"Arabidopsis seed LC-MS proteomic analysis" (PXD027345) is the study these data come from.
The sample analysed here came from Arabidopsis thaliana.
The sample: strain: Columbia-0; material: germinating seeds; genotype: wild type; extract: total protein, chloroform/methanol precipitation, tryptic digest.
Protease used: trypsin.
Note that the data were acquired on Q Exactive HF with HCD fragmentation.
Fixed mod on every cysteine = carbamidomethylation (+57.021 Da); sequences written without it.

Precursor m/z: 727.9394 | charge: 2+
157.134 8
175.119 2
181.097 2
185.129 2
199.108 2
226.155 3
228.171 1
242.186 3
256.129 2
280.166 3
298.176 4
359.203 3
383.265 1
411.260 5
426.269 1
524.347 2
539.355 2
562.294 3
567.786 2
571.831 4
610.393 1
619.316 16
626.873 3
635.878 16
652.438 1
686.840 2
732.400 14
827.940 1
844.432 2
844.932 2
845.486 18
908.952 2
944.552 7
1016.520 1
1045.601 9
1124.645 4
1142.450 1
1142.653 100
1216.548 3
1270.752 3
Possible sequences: {"AIKPTVLIGSSGVGR": 0.99}
Mods: none
Elemental formula: C64H115N19O19
Calculated monoisotopic mass: 1453.8617 Da
Precursor mass error: +1.8 ppm
Matched intensity: 89%
Measured neutral mass: 1453.864 Da
What each peak is:
157.134 8 a2
175.119 2 y1
181.097 2 int PT-H2O
185.129 2 b2
199.108 2 int PT
226.155 3 int KP
228.171 1 unknown
242.186 3 int IK
256.129 2 unknown
280.166 3 int PTV-H2O
298.176 4 int PTV
359.203 3 unknown
383.265 1 int VLIG
411.260 5 int PTVL
426.269 1 int KPTV
524.347 2 int PTVLI
539.355 2 unknown
562.294 3 y6
567.786 2 unknown
571.831 4 y12++
610.393 1 b6
619.316 16 y7
626.873 3 y13-H2O++
635.878 16 y13++
652.438 1 unknown
686.840 2 unknown
732.400 14 y8
827.940 1 unknown
844.432 2 unknown
844.932 2 unknown
845.486 18 y9
908.952 2 unknown
944.552 7 y10
1016.520 1 unknown
1045.601 9 y11
1124.645 4 unknown
1142.450 1 unknown
1142.653 100 y12
1216.548 3 unknown
1270.752 3 y13